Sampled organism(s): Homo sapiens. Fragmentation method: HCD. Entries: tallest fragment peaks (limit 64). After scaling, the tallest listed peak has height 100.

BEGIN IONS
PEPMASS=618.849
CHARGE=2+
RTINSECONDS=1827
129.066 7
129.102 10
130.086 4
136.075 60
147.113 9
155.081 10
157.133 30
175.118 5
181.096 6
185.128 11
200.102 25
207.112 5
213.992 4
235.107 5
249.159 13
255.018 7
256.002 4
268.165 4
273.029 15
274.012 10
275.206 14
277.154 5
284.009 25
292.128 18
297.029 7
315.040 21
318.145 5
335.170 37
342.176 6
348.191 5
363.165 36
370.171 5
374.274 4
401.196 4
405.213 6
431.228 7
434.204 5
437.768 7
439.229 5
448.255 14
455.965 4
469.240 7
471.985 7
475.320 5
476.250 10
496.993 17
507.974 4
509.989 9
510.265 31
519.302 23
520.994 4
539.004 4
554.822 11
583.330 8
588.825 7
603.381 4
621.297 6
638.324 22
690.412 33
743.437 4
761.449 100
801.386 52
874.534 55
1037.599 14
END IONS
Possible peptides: {"AGAYIASQTVKK": 0.99}
Molecular formula: C55H93N15O17 | Monoisotopic mass: 1235.6874 Da | Explained intensity: 64% | Cleavages seen: 11 of 11 | Protein: Proteasome subunit beta type-5 (PSMB5, P28074) | Position in protein: 81-92 | Taxon: Homo sapiens | Observed mass: 1235.683 Da | Residues the ladder does not order: none
What each peak is: b(2) at 129.066 | y(1)-H2O at 129.102 | y(1)-NH3 at 130.086 | imm. Y at 136.075 | y(1) at 147.113 | int(IA-CO) at 157.133 | int(IA) at 185.128 | b(3) at 200.102 | int(AY-CO) at 207.112 | int(AY) at 235.107 | int(YI-CO) at 249.159 | y(2) at 275.206 | int(YI) at 277.154 | int(GAY) at 292.128 | a(4) at 335.170 | int(AYI) at 348.191 | b(4) at 363.165 | y(3) at 374.274 | int(GAYI) at 405.213 | y(8)^2 at 437.768 | a(5) at 448.255 | y(4) at 475.320 | b(5) at 476.250 | y(9)^2 at 519.302 | y(10)^2 at 554.822 | y(11)^2 at 583.330 | y(5) at 603.381 | y(6) at 690.412 | y(7)-H2O at 743.437 | y(7) at 761.449 | y(8) at 874.534 | y(9) at 1037.599